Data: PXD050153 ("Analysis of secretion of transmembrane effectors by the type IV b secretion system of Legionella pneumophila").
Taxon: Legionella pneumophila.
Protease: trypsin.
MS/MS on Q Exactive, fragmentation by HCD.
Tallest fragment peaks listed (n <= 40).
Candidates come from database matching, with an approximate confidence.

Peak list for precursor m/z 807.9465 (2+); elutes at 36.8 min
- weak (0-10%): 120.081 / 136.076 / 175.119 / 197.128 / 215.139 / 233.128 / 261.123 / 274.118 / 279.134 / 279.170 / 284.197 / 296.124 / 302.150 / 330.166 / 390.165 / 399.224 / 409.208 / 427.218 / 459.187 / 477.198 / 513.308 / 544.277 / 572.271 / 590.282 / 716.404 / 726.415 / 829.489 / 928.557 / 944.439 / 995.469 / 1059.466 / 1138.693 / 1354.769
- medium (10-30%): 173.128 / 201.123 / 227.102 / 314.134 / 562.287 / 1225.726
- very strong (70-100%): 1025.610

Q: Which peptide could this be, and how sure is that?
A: YPESLPVINQSLVR, 99%

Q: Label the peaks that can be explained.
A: 175.119 [y1 +R], 716.404 [y6], 829.489 [y7 +I], 928.557 [y8 +V], 1025.610 [y9 +P], 513.308 [y9++], 1138.693 [y10 +L], 1225.726 [y11 +S], 1354.769 [y12 +E], 726.415 [y13++ +P], 261.123 [b2 +YP], 390.165 [b3 +E], 477.198 [b4 +S], 590.282 [b5 +L], 459.187 [b4-H2O], 572.271 [b5-H2O], 233.128 [a2], 562.287 [a5], 173.128 [internal-SL-CO], 197.128 [internal-PV], 201.123 [internal-SL], 227.102 [internal-PE], 296.124 [internal-PES-H2O], 314.134 [internal-PES], 330.166 [internal-ESL], 427.218 [internal-PESL], 136.076 [Imm-Y]

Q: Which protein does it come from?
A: NADH-quinone oxidoreductase (JBJ86_04390, A0AAN5PEI8), residues 677 to 690 (not unique: other genes encoding it, 5).

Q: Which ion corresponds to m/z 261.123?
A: Ion b2 is the peak at m/z 261.123: the first 2 residues (YP), charge 1+.

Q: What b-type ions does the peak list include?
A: b2, b3, b4 and b5.